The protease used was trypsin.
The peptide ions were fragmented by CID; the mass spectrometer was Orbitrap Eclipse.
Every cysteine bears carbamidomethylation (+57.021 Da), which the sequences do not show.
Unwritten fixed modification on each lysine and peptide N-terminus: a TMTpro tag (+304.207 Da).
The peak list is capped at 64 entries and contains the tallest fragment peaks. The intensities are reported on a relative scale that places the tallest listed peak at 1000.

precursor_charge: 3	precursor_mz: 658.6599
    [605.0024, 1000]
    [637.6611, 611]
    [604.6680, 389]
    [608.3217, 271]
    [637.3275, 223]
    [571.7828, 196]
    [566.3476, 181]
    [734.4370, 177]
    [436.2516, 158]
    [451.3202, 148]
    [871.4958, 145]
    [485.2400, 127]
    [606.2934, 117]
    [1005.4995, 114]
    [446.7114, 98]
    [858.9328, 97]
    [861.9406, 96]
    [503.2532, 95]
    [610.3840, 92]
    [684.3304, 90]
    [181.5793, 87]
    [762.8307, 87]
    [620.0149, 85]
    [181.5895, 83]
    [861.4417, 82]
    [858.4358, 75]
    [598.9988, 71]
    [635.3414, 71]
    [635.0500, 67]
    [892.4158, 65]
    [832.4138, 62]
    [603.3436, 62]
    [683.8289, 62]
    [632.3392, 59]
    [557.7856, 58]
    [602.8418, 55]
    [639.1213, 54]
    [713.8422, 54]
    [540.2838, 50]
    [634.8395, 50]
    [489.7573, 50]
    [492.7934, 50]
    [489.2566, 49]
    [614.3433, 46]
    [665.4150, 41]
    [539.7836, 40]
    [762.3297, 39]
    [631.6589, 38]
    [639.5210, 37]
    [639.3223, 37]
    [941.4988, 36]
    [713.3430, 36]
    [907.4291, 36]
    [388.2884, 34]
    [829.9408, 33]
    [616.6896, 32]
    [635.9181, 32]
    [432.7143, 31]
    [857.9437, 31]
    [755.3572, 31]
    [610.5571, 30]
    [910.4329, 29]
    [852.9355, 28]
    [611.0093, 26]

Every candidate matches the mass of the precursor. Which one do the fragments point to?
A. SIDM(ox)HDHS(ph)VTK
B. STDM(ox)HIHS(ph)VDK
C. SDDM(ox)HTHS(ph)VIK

Choice B, STDM(ox)HIHS(ph)VDK.

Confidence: 0.99
Annotated peaks: y1 451.3202, y2 566.3476, y3 665.4150, y4 832.4138, y5^2+ 485.2400, y8^2+ 683.8289, b3 608.3217, b4 755.3572, b5 892.4158, b5^2+ 446.7114, b6 1005.4995, b6^2+ 503.2532, b7^2+ 571.7828, b10^2+ 762.3297, y4-H3PO4 734.4370, y5-H3PO4 871.4958, y5-H3PO4^2+ 436.2516, y6-H3PO4^2+ 492.7934, y8-H3PO4^2+ 634.8395, b6-CH4SO 941.4988, b8-H3PO4^2+ 606.2934, b10-H3PO4^2+ 713.3430, precursor-CH4SO^3+ 637.3275, y8-H3PO4^2+ isotope 635.3414, y8^2+ isotope 684.3304, b10-H3PO4^2+ isotope 713.8422